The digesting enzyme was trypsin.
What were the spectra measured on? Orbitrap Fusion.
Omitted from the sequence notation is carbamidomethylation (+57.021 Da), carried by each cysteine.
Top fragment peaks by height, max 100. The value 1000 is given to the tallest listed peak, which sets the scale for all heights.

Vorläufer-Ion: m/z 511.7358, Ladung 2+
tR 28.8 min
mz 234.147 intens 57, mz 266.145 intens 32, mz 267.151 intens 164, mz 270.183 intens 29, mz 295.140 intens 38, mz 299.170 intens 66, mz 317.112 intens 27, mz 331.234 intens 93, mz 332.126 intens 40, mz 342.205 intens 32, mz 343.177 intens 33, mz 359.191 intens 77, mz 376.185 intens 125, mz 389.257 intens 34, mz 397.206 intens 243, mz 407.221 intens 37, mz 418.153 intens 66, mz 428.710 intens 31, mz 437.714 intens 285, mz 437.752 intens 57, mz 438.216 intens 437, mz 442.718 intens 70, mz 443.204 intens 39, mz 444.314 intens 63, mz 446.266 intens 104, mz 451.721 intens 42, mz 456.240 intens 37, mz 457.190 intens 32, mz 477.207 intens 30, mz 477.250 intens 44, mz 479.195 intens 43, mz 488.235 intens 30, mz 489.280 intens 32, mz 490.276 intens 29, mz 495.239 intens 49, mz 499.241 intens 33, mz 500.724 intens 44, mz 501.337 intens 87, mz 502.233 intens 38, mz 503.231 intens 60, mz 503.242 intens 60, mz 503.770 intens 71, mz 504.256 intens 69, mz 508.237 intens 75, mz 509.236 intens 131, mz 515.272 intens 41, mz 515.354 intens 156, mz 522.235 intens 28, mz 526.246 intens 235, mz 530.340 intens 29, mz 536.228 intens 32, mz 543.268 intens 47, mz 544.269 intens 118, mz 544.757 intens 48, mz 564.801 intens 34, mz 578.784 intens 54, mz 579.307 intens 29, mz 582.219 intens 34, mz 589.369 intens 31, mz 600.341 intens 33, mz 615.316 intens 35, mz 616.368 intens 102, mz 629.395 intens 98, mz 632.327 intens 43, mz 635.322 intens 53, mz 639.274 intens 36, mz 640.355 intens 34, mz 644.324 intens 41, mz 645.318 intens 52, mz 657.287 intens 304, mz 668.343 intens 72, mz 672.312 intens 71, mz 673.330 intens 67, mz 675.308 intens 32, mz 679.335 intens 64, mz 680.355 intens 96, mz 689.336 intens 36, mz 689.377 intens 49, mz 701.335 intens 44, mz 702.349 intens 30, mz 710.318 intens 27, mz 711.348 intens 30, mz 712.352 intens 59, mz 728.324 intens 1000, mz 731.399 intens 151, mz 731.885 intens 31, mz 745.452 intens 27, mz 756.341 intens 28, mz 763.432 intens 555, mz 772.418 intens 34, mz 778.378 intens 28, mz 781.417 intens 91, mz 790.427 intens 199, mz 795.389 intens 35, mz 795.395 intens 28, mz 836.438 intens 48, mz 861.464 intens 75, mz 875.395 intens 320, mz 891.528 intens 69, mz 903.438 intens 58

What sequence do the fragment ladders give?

Since the precursor at m/z 511.7358 has charge 2+, its neutral mass is 1021.457 Da.

y series, C-terminal end first, starting from the mass of water plus a proton (19.018):
y2 234.147: +215.129 = a gap consistent with K + S
y3 397.206: +163.059 = Y
y4 526.246: +129.040 = E
y5 657.287: +131.041 = M
y6 728.324: +71.037 = A
y7 875.395: +147.071 = F
Subtracting the last y ion from MH+: 147.07 = F

That gives FFAMEY{215.129}; these steps do not settle the rest.

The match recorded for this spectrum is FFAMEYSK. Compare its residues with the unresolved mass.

- SK: calculated 215.127, observed 215.129
Total: 1021.458 Da calculated, 1021.457 Da from the precursor.

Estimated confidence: confident
Peaks accounted for: 234.147 (y2); 267.151 (a2); 295.140 (b2); 332.126 (int(AME)); 397.206 (y3); 479.195 (int(FAME)); 508.237 (y4-H2O); 526.246 (y4); 639.274 (y5-H2O); 657.287 (y5); 710.318 (y6-H2O); 728.324 (y6); 875.395 (y7)